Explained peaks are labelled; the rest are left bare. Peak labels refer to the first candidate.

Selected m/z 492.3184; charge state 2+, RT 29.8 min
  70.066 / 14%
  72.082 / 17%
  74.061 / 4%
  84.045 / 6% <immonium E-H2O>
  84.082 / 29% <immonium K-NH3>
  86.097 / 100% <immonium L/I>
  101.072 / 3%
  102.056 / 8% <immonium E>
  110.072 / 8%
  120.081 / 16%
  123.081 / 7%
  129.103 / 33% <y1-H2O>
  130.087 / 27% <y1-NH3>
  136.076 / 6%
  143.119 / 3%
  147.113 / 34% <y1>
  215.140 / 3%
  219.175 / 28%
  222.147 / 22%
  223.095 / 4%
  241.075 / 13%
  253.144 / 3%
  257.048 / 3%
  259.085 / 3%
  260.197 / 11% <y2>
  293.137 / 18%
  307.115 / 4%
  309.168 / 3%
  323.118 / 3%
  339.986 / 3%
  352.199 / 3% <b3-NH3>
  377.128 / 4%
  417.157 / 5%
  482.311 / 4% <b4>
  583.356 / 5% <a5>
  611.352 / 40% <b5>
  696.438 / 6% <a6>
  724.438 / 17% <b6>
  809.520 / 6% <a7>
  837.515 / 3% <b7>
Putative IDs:
1. (fo)-RAILEILK (favoured, 80%)
2. another sequence or form (outside chance, 20%)
Neutral mass: 982.622 Da

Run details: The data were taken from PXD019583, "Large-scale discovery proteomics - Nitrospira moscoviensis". The biological source of the sample is Nitrospira moscoviensis. The sample: strain: M-1; genome: NZ_CP011801.1; material: cells; medium: NOB mineral salts medium with nitrite; setting: membrane bioreactor, steady state; extract: membrane protein fraction (DDM solubilised). Enzyme used for proteolysis: trypsin. Spectra were acquired on Q Exactive.